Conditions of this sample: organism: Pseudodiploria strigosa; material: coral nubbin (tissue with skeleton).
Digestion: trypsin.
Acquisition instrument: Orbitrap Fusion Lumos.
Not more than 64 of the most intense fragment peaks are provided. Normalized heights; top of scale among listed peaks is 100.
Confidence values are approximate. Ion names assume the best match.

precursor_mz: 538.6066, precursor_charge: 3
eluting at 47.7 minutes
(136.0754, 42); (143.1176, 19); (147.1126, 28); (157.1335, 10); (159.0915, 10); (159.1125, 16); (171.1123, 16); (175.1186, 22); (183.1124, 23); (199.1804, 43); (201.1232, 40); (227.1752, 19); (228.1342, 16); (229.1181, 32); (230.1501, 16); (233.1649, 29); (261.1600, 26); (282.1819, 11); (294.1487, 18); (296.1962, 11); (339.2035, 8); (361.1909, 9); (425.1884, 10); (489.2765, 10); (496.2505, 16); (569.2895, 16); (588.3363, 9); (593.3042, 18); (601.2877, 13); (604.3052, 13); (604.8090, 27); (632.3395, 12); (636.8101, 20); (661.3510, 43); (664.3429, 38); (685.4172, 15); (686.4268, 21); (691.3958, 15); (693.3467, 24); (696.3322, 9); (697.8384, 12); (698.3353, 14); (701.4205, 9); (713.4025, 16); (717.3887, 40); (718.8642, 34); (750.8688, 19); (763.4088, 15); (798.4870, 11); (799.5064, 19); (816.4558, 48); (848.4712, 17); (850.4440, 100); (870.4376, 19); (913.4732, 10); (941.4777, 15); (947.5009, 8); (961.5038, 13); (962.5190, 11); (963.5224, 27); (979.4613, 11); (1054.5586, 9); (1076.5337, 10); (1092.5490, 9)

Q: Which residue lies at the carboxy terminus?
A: Lysine, i.e. K.

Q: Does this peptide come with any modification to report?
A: Affirmative: oxidation on M13.

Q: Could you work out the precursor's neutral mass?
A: The expression (m/z − 1.00728) × 3 evaluates to 1612.798 Da.

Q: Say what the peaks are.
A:
147.1126: y1 +K
294.1487: y2 +M(ox)
425.1884: y3 +M
601.2877: y10^2
636.8101: y11^2 +A
693.3467: y12^2 +L
750.8688: y13^2 +D
229.1181: b2 +LD
230.1501: y2-CH4SO
361.1909: y3-CH4SO
569.2895: y10-CH4SO^2
604.8090: y11-CH4SO^2
661.3510: y12-CH4SO^2
718.8642: y13-CH4SO^2
201.1232: a2
136.0754: immonium Y

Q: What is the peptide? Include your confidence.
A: LDLAGRDLTAYMM(ox)K - probable, 95%; else LDLAGRDLTAYM(ox)MK - unlikely, 5%

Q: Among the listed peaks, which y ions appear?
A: y1, y2, y3, y10, y11, y12 and y13.

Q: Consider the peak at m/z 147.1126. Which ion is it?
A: Assignment for m/z 147.1126: y1, i.e. the last residue (K), charge 1+.